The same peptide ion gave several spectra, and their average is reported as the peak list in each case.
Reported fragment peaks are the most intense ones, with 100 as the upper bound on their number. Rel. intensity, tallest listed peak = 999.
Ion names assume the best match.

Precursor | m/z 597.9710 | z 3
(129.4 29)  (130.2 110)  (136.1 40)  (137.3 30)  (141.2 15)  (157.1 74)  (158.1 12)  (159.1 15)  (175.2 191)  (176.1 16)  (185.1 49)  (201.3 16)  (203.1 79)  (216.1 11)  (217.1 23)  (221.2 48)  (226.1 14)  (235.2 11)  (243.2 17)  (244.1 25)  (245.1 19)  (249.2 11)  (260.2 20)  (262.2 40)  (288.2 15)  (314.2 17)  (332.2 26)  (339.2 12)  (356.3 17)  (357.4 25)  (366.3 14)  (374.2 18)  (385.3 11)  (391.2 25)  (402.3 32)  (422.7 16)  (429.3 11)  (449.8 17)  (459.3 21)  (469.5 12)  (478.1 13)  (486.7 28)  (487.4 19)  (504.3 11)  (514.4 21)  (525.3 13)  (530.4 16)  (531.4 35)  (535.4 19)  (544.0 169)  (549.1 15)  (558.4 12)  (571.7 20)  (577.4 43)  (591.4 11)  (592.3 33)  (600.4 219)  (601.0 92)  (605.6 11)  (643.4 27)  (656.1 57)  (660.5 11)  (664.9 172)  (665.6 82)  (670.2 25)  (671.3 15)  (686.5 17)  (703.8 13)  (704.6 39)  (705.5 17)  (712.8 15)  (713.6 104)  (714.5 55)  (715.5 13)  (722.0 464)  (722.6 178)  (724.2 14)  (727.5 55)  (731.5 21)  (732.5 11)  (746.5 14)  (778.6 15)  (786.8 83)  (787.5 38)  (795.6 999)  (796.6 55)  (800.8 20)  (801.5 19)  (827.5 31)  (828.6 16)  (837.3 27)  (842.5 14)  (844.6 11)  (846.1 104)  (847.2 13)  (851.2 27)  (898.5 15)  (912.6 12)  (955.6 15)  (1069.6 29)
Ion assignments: 175.2 (y_1), 402.3 (y_3), 486.7 (y_8^2), 544.0 (y_9^2), 600.4 (y_10^2), 664.9 (y_11^2), 722.0 (y_12^2), 795.6 (y_13^2), 846.1 (y_14^2), 203.1 (b_2), 185.1 (b_2-H2O), 332.2 (b_3-H2O), 786.8 (y_13-NH3^2 or y_13-H2O^2)
Best hit: TTFNELNQLAEEARR [0.99]
Monoisotopic mass: 1790.8911 Da
Intensity explained: 53%
Bond coverage: 9 of 14
Order not fixed by the main ion series: Q8-E12, A13-R14

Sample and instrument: Biological source: Zea mays. The method of fragmentation was HCD. Fragments were measured at unit resolution, so match them within 0.5 m/z.